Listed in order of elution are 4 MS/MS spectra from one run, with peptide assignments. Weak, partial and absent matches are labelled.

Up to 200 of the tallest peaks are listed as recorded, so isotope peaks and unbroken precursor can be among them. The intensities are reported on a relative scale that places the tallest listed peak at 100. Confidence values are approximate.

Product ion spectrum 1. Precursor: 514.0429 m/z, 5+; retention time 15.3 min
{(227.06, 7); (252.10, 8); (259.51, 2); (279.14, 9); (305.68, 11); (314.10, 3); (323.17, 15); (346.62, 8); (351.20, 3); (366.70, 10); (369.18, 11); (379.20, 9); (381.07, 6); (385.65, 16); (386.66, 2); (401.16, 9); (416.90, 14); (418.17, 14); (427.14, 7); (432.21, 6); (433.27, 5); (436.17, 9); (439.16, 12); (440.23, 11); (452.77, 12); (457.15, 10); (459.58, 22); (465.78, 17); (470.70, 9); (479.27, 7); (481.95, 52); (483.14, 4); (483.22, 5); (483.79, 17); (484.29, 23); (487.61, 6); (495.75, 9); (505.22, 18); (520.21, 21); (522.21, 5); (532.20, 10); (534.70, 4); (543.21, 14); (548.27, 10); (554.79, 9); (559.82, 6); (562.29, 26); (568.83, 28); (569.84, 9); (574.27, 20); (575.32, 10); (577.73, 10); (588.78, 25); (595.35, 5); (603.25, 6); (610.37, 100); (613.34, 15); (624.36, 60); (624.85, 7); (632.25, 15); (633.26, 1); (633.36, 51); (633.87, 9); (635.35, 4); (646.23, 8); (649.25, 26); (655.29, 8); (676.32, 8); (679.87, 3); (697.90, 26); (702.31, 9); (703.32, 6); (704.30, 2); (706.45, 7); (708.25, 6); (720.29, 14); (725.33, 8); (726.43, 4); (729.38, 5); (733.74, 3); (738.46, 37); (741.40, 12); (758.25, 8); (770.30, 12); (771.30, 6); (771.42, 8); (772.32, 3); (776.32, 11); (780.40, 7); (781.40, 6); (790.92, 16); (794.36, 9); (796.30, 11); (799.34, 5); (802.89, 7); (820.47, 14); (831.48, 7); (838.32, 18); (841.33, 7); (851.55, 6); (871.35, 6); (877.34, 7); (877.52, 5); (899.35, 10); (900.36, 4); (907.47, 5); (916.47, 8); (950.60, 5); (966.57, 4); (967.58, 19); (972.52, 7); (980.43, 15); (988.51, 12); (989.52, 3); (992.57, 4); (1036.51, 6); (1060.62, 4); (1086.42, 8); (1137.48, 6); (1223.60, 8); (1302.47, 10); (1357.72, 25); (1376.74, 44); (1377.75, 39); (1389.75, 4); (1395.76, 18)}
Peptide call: SYKM[Oxidation]EDEADSEEGLDLKGGHVIK - 90%
Modified residues: oxidation on M4
Calculated mass: 2565.1905 Da
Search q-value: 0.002
Annotation: 610.37 y6, 624.36 y12-H2O^2, 633.36 y12^2, 1376.74 y13-H2O, 1377.75 y13-H2O+i, 738.46 y7, 568.83 y11^2, 483.79 y9^2, 385.65 b6^2, 543.21 b9^2, 741.40 y14^2, 770.30 b6, 305.68 y6^2, 899.35 b7, 577.73 b10-H2O^2, 633.87 y12^2+i, 379.20 b3, 624.85 y12-NH3^2, 771.30 b6+i, 871.35 a7, 851.55 y8, 966.57 y9, 900.36 b7+i, 534.70 b9-NH3^2, 351.20 a3

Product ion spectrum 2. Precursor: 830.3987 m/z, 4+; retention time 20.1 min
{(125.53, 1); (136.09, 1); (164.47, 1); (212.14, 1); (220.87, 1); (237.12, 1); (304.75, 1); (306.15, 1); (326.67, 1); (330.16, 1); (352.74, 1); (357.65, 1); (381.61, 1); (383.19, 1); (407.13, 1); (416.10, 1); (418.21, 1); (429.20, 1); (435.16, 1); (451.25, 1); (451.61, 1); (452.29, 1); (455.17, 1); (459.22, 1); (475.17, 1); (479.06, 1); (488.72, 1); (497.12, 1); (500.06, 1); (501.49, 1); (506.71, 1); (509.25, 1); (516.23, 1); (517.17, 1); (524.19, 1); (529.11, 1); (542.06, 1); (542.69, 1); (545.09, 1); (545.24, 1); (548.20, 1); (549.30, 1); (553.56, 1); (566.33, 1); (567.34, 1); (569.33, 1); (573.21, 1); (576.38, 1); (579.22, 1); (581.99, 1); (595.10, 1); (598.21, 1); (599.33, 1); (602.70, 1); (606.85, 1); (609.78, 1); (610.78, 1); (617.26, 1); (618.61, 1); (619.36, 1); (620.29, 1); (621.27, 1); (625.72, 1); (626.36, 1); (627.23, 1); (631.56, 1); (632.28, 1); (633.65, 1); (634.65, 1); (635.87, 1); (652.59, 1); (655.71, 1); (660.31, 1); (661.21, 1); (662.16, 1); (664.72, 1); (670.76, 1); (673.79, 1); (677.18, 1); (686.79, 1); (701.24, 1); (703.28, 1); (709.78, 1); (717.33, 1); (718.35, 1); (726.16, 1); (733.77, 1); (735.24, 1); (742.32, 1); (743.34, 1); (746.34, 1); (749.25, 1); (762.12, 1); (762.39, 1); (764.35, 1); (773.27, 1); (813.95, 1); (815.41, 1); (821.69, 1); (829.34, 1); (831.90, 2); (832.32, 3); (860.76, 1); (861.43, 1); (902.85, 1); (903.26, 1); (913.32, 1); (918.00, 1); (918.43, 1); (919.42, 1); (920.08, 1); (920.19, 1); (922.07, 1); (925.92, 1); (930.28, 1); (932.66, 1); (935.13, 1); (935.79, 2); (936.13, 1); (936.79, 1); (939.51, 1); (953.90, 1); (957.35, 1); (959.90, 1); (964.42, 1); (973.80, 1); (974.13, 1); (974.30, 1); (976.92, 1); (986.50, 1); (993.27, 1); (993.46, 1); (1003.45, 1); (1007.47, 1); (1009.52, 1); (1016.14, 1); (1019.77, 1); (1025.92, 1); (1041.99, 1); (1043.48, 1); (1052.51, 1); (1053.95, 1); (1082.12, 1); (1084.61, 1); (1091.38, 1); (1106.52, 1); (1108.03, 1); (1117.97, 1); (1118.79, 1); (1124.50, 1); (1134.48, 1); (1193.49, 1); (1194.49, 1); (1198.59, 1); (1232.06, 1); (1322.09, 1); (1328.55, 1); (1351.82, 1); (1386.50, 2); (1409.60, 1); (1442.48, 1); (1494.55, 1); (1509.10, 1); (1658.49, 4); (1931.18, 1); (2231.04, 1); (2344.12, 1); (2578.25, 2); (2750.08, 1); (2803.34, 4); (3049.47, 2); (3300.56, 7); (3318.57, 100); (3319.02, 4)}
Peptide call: [Acetyl]-TEKDPEPHLEEDDDELDGKLNYKPPPQK - 60%
Annotation: 3318.57 precursor, 2803.34 y24, 742.32 b6, 1106.52 y19-H2O^2, 516.23 b4, 813.95 y14^2, 918.43 b23^3, 1084.61 y9, 566.33 y5, 488.72 b8^2, 1053.95 b18^2, 549.30 y5-NH3, 1041.99 y18-H2O^2, 383.19 b3-H2O, 606.85 y10^2, 986.50 y17^2, 1117.97 b19^2, 609.78 b10^2, 935.13 y24^3, 1016.14 y26^3, 567.34 y5+i, 902.85 b15-NH3^2

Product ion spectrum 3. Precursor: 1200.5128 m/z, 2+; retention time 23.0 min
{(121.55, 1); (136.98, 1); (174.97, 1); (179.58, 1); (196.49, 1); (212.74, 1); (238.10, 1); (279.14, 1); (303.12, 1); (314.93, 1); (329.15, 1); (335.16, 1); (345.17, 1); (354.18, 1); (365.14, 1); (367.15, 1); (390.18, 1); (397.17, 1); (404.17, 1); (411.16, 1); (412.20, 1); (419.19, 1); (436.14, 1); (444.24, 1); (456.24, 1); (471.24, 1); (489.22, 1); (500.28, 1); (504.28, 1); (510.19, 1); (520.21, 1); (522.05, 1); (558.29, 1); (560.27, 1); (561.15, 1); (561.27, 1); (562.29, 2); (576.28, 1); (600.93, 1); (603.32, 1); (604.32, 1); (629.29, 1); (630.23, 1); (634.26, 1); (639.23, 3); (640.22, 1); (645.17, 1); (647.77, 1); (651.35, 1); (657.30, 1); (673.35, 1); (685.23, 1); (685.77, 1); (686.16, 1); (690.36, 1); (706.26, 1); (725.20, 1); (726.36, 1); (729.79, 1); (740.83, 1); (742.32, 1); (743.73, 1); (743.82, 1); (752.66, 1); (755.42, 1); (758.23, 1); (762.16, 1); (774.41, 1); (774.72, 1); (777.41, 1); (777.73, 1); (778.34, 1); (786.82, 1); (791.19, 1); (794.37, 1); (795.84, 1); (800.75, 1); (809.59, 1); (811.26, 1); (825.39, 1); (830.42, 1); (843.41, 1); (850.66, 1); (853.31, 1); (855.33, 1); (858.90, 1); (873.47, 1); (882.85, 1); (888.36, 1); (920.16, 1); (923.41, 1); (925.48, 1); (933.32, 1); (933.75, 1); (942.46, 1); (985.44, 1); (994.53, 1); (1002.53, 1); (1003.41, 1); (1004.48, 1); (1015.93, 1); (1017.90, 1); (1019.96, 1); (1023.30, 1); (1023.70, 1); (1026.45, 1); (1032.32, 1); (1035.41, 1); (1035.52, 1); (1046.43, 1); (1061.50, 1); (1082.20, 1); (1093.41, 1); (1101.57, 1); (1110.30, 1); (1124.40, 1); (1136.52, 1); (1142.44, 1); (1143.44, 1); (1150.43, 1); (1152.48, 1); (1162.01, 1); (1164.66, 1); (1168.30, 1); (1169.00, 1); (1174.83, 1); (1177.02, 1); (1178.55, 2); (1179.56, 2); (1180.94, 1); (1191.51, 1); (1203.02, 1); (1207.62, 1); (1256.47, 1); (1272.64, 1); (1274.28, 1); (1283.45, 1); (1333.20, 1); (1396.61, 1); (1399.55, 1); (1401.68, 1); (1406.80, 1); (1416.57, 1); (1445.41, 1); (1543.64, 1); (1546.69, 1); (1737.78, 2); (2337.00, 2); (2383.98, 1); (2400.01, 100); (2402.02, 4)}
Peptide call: SASGESGEM[Oxidation]M[Oxidation]EGVDQVTLYSYK - 60%
Annotation: 2400.01 precursor, 1191.51 precursor-H2O^2, 1272.64 y11, 774.41 y6, 1401.68 y12, 560.27 y4, 673.35 y5, 873.47 y7, 561.27 y4+i, 303.12 b4

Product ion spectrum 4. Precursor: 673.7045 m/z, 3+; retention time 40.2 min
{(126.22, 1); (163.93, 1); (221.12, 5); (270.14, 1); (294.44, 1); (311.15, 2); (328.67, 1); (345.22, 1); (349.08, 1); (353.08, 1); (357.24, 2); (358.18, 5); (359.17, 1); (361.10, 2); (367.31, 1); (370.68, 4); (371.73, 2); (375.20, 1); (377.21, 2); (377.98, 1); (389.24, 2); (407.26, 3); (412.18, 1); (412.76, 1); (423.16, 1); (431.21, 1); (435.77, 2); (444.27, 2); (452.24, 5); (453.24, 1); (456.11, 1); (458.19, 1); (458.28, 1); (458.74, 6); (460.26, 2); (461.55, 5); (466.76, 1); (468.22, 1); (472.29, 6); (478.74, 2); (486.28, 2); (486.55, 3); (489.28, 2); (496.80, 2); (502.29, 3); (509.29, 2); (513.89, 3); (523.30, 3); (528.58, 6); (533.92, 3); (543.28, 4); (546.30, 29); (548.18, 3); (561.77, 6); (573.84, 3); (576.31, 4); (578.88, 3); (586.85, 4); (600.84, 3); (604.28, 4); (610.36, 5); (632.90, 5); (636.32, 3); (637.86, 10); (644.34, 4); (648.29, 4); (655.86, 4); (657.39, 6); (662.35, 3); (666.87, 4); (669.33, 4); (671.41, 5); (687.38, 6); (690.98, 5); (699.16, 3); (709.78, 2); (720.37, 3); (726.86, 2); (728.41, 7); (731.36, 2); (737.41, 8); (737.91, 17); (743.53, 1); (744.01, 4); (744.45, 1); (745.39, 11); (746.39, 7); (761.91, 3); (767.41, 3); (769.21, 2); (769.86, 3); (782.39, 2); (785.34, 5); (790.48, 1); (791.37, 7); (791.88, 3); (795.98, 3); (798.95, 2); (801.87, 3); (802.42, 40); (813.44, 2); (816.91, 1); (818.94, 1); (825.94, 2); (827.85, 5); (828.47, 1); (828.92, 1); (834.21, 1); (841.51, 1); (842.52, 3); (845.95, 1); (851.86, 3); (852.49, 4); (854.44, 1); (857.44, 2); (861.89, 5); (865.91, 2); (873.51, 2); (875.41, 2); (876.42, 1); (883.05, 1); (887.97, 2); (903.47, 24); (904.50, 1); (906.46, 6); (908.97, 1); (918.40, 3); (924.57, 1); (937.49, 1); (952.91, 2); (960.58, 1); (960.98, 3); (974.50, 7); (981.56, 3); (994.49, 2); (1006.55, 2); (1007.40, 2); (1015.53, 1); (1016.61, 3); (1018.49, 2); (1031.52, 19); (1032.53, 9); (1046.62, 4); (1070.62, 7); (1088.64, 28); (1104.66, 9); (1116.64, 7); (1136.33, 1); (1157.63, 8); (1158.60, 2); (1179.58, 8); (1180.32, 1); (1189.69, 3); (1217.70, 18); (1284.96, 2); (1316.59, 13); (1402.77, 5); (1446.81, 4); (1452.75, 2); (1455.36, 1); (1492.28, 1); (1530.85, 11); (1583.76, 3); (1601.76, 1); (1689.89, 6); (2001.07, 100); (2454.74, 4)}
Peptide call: [Acetyl]-ASKKTIAVFGATGAQGGSVAR - 90%
Modified residues: acetylation on the N-terminus
Calculated mass: 2018.0909 Da
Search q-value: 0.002
Annotation: 802.42 y9, 546.30 y6, 903.47 y10, 1031.52 y12, 1217.70 b12, 745.39 y8, 1530.85 b16, 637.86 b13^2, 1032.53 y12+i, 737.41 b15^2, 974.50 y11, 1116.64 b11, 728.41 b15-H2O^2, 746.39 y8+i, 452.24 y10^2, 671.41 b6, 523.30 b10^2, 600.84 b12-NH3^2, 371.73 b7^2, 486.28 b9-NH3^2, 489.28 y5, 478.74 y11-H2O^2, 412.76 b8-NH3^2, 841.51 b8

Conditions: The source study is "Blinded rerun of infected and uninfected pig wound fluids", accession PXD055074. The sample under study is from Sus scrofa domesticus. Recorded for this sample: material: wound fluid from dressing; time: 24 hours post infection (day 1); extract: endogenous peptides (30 kDa filtrate). Digestion of the proteins employed trypsin. Acquired on timsTOF HT.